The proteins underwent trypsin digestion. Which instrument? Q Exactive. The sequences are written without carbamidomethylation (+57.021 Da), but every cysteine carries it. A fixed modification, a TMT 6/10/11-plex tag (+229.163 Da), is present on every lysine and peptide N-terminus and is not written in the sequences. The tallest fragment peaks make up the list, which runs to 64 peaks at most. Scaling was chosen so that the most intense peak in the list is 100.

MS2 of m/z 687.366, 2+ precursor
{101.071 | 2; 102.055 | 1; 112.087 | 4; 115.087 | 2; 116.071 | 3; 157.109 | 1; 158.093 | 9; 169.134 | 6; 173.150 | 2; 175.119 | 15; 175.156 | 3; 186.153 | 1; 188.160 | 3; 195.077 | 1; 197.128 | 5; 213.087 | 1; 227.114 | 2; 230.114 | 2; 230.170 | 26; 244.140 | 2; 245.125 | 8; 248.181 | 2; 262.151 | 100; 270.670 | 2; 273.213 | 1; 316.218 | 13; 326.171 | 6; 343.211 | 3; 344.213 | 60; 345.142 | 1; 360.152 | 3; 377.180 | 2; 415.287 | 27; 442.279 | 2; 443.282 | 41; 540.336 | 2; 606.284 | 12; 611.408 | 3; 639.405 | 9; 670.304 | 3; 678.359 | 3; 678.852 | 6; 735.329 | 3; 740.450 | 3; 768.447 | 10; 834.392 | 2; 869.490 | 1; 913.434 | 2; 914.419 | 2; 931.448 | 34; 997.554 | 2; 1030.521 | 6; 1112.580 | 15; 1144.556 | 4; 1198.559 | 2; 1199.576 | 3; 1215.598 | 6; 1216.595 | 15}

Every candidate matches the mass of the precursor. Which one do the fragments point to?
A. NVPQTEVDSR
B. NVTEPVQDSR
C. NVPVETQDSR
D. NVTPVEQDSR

Answer: C

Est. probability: 99%
Assignments: 101.071 immonium Q; 102.055 immonium E; 112.087 immonium R-NH3; 157.109 y1-H2O; 158.093 y1-NH3; 169.134 internal VP-CO; 175.119 y1; 197.128 internal VP; 230.114 internal TQ; 230.170 intact tag; 244.140 y2-H2O; 245.125 y2-NH3; 262.151 y2; 316.218 a1; 326.171 internal PVE; 344.213 b1; 345.142 internal TQD; 360.152 y3-NH3; 377.180 y3; 415.287 a2; 443.282 b2; 540.336 b3; 606.284 y5; 611.408 a4; 639.405 b4; 670.304 internal PVETQD; 678.359 prec-H2O²⁺; 678.852 prec-NH3²⁺; 735.329 y6; 740.450 a5; 768.447 b5; 834.392 y7; 869.490 b6; 913.434 y8-H2O; 914.419 y8-NH3; 931.448 y8; 997.554 b7; 1030.521 y9; 1112.580 b8